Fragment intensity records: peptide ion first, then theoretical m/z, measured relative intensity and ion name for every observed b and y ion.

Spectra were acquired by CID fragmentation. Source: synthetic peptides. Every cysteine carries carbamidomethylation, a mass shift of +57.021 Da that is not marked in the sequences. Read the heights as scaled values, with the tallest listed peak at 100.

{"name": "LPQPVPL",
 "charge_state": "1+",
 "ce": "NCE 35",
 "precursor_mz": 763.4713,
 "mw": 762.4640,
 "mzs": [229.155, 328.223, 339.203, 425.276, 436.255, 535.324, 553.334, 632.377, 650.387],
 "intensities": [13, 2, 9, 12, 2, 100, 9, 2, 8],
 "assignment": ["y2", "y3", "b3", "y4", "b4", "b5", "y5", "b6", "y6"]}

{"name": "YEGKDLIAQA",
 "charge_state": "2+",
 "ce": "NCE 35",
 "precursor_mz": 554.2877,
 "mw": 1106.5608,
 "mzs": [218.114, 289.151, 293.113, 350.135, 402.235, 408.235, 445.735, 478.230, 509.764, 515.319, 593.257, 630.346, 706.341, 758.441, 815.462, 819.425, 890.462, 944.505],
 "intensities": [11, 23, 34, 2, 8, 2, 8, 8, 100, 3, 3, 2, 12, 1, 62, 66, 40, 2],
 "assignment": ["y2", "y3", "b2", "b3", "y4", "y8 2+", "b8 2+", "b4", "b9 2+", "y5", "b5", "y6", "b6", "y7", "y8", "b7", "b8", "y9"]}

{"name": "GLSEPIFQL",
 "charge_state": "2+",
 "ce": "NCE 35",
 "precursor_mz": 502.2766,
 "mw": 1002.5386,
 "mzs": [171.113, 258.145, 260.160, 387.187, 407.229, 484.240, 520.313, 597.324, 617.366, 744.393, 746.408, 833.440, 872.451],
 "intensities": [3, 4, 12, 51, 19, 37, 3, 17, 100, 25, 2, 5, 21],
 "assignment": ["b2", "b3", "y2", "b4", "y3", "b5", "y4", "b6", "y5", "b7", "y6", "y7", "b8"]}

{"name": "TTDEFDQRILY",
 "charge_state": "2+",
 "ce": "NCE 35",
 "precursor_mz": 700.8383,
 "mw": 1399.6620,
 "mzs": [295.165, 318.130, 408.249, 447.172, 497.217, 553.759, 564.350, 594.241, 599.791, 610.301, 692.409, 709.268, 807.436, 837.326, 954.504, 993.427, 1083.547, 1106.511, 1198.574, 1219.595],
 "intensities": [14, 2, 1, 4, 11, 50, 6, 3, 2, 100, 9, 2, 8, 2, 8, 9, 2, 38, 6, 8],
 "assignment": ["y2", "b3", "y3", "b4", "b8 2+", "b9 2+", "y4", "b5", "y9 2+", "b10 2+", "y5", "b6", "y6", "b7", "y7", "b8", "y8", "b9", "y9", "b10"]}

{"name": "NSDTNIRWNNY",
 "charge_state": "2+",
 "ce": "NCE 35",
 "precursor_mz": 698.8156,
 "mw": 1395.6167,
 "mzs": [202.082, 296.124, 317.109, 401.196, 410.167, 418.157, 433.219, 490.241, 532.200, 551.257, 596.246, 598.278, 608.279, 641.794, 645.284, 752.347, 801.385, 865.432, 979.474, 987.464, 1080.522, 1101.507, 1195.549, 1215.550],
 "intensities": [3, 15, 5, 5, 11, 9, 1, 2, 8, 11, 40, 6, 85, 13, 44, 100, 64, 17, 21, 30, 16, 36, 18, 3],
 "assignment": ["b2", "y2", "b3", "b7 2+", "y3", "b4", "y6 2+", "y7 2+", "b5", "b9 2+", "y4", "y9 2+", "b10 2+", "y10 2+", "b6", "y5", "b7", "y6", "y7", "b8", "y8", "b9", "y9", "b10"]}

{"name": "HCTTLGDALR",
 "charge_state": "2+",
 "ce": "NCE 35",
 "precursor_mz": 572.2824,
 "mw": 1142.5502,
 "mzs": [175.119, 298.097, 359.240, 399.145, 474.267, 500.192, 503.753, 531.289, 613.276, 644.373, 670.298, 745.420, 785.325, 846.468, 856.362, 969.446, 1006.499],
 "intensities": [3, 40, 32, 3, 3, 2, 12, 23, 6, 11, 2, 31, 23, 100, 5, 5, 55],
 "assignment": ["y1", "b2", "y3", "b3", "y4", "b4", "y9 2+", "y5", "b5", "y6", "b6", "y7", "b7", "y8", "b8", "b9", "y9"]}

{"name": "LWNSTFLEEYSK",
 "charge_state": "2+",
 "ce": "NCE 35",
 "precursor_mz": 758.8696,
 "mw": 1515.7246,
 "mzs": [234.145, 300.171, 384.692, 397.208, 414.214, 501.246, 508.750, 526.251, 602.293, 609.288, 655.293, 702.328, 749.362, 768.377, 862.446, 915.446, 991.488, 1016.494, 1103.526, 1120.531, 1217.568, 1283.594, 1370.626, 1403.648],
 "intensities": [4, 50, 3, 15, 12, 6, 1, 15, 7, 3, 26, 18, 40, 21, 5, 50, 6, 28, 38, 7, 100, 8, 6, 2],
 "assignment": ["y2", "b2", "y6 2+", "y3", "b3", "b4", "y8 2+", "y4", "b5", "y10 2+", "y5", "y11 2+", "b6", "y6", "b7", "y7", "b8", "y8", "y9", "b9", "y10", "b10", "b11", "y11"]}

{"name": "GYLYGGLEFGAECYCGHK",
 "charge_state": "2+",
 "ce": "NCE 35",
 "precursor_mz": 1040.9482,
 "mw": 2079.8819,
 "mzs": [334.176, 341.193, 497.239, 501.224, 554.261, 611.282, 614.747, 664.287, 679.269, 724.366, 735.811, 764.321, 792.832, 824.318, 853.409, 874.364, 930.906, 953.360, 967.895, 1000.477, 1012.438, 1024.397, 1057.499, 1081.419, 1128.536, 1228.487, 1257.579, 1357.530, 1417.609, 1470.614, 1527.635, 1580.673, 1584.657, 1740.703, 1747.720, 1934.784],
 "intensities": [4, 2, 2, 9, 2, 6, 5, 9, 7, 8, 3, 10, 30, 29, 12, 58, 31, 36, 3, 17, 6, 21, 2, 92, 8, 100, 9, 65, 3, 16, 22, 3, 46, 4, 10, 2],
 "assignment": ["b3", "y3", "b4", "y4", "b5", "b6", "y10 2+", "y5", "y11 2+", "b7", "y12 2+", "y13 2+", "y14 2+", "y6", "b8", "y15 2+", "y16 2+", "y7", "b17 2+", "b9", "y17 2+", "y8", "b10", "y9", "b11", "y10", "b12", "y11", "b13", "y12", "y13", "b14", "y14", "b15", "y15", "b17"]}

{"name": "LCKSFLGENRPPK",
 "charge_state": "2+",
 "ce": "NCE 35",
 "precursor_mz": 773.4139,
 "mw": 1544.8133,
 "mzs": [244.166, 274.122, 341.218, 375.204, 399.217, 402.217, 468.236, 489.249, 497.319, 525.258, 529.293, 572.809, 603.308, 611.362, 636.317, 636.857, 651.835, 700.361, 716.872, 740.405, 749.401, 797.426, 806.423, 910.510, 935.466, 1049.508, 1057.579, 1144.611, 1205.609, 1272.706],
 "intensities": [6, 21, 21, 4, 6, 6, 4, 15, 15, 4, 2, 21, 2, 32, 17, 51, 9, 6, 34, 43, 49, 100, 6, 57, 19, 6, 53, 57, 40, 19],
 "assignment": ["y2", "b2", "y3", "b6 2+", "y7 2+", "b3", "b8 2+", "b4", "y4", "b9 2+", "y9 2+", "y10 2+", "b10 2+", "y5", "b5", "y11 2+", "b11 2+", "b12 2+", "y12 2+", "y6", "b6", "y7", "b7", "y8", "b8", "b9", "y9", "y10", "b10", "y11"]}

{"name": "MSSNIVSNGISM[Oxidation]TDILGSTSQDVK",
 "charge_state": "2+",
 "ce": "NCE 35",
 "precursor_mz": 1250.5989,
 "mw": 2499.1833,
 "mzs": [361.208, 489.267, 533.239, 576.299, 632.307, 677.346, 719.339, 764.378, 805.901, 821.400, 833.382, 834.411, 890.404, 891.433, 934.484, 984.483, 1003.488, 1041.025, 1047.568, 1090.520, 1162.595, 1185.079, 1237.555, 1263.643, 1338.603, 1410.678, 1453.630, 1497.710, 1566.714, 1610.794, 1667.816, 1679.798, 1736.819, 1781.859, 1823.851, 1868.891, 1924.899, 1967.959],
 "intensities": [2, 4, 8, 16, 10, 16, 2, 15, 2, 100, 6, 3, 5, 5, 62, 3, 20, 2, 16, 7, 12, 2, 2, 18, 2, 10, 9, 70, 11, 5, 14, 11, 3, 11, 4, 31, 2, 8],
 "assignment": ["y3", "y4", "b5", "y5", "b6", "y6", "b7", "y7", "y15 2+", "y8", "b8", "y16 2+", "b9", "y17 2+", "y9", "y19 2+", "b10", "y20 2+", "y10", "b11", "y11", "y23 2+", "b12", "y12", "b13", "y13", "b14", "y14", "b15", "y15", "y16", "b16", "b17", "y17", "b18", "y18", "b19", "y19"]}

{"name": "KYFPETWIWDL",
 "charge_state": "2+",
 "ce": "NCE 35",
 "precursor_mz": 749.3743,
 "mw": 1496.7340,
 "mzs": [247.129, 292.166, 433.208, 439.234, 476.732, 533.274, 536.287, 546.292, 626.313, 665.329, 683.827, 732.372, 766.377, 833.419, 952.456, 962.462, 1059.515, 1065.540, 1206.583, 1251.620, 1366.647],
 "intensities": [12, 3, 31, 45, 1, 4, 1, 17, 14, 14, 66, 18, 20, 8, 42, 2, 55, 100, 5, 40, 5],
 "assignment": ["y2", "b2", "y3", "b3", "b7 2+", "b8 2+", "b4", "y4", "b9 2+", "b5", "b10 2+", "y5", "b6", "y6", "b7", "y7", "y8", "b8", "y9", "b9", "b10"]}

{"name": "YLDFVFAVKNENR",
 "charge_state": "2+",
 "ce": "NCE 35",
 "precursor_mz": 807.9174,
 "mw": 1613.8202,
 "mzs": [277.155, 289.162, 392.182, 415.728, 418.204, 489.262, 532.247, 539.250, 542.297, 599.319, 612.330, 638.318, 660.342, 663.840, 669.844, 720.862, 726.386, 759.411, 785.387, 830.448, 856.424, 955.492, 977.516, 1076.585, 1083.587, 1197.630, 1223.653, 1326.673, 1338.680, 1440.716],
 "intensities": [4, 12, 18, 2, 4, 4, 31, 12, 3, 1, 44, 15, 50, 4, 32, 4, 6, 38, 10, 46, 12, 11, 100, 25, 2, 2, 6, 11, 7, 4],
 "assignment": ["b2", "y2", "b3", "y7 2+", "y3", "y8 2+", "y4", "b4", "b9 2+", "b10 2+", "y10 2+", "b5", "y5", "b11 2+", "y11 2+", "b12 2+", "y12 2+", "y6", "b6", "y7", "b7", "b8", "y8", "y9", "b9", "b10", "y10", "b11", "y11", "b12"]}

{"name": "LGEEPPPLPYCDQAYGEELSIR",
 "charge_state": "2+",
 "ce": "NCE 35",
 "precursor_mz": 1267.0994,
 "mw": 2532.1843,
 "mzs": [617.362, 803.426, 833.440, 850.883, 955.951, 966.489, 1004.478, 1037.526, 1053.004, 1093.556, 1117.525, 1165.585, 1368.614, 1440.642, 1700.758, 1730.773, 1910.895],
 "intensities": [1, 3, 6, 2, 3, 2, 7, 1, 100, 1, 2, 4, 1, 2, 15, 1, 1],
 "assignment": ["y5", "y7", "b8", "y14 2+", "y16 2+", "y8", "y17 2+", "y9", "y18 2+", "b10", "y19 2+", "y10", "b12", "y12", "y14", "b15", "y16"]}

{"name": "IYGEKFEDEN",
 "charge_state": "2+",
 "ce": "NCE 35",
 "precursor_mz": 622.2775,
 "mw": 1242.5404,
 "mzs": [262.103, 277.155, 334.176, 377.130, 463.219, 484.204, 491.729, 506.173, 556.251, 565.735, 591.314, 653.241, 738.382, 781.336, 867.425, 910.379, 967.400, 982.452, 1111.494, 1130.464],
 "intensities": [3, 33, 4, 9, 10, 2, 3, 5, 36, 21, 15, 11, 8, 12, 22, 4, 100, 13, 35, 9],
 "assignment": ["y2", "b2", "b3", "y3", "b4", "y8 2+", "b8 2+", "y4", "b9 2+", "y9 2+", "b5", "y5", "b6", "y6", "b7", "y7", "y8", "b8", "b9", "y9"]}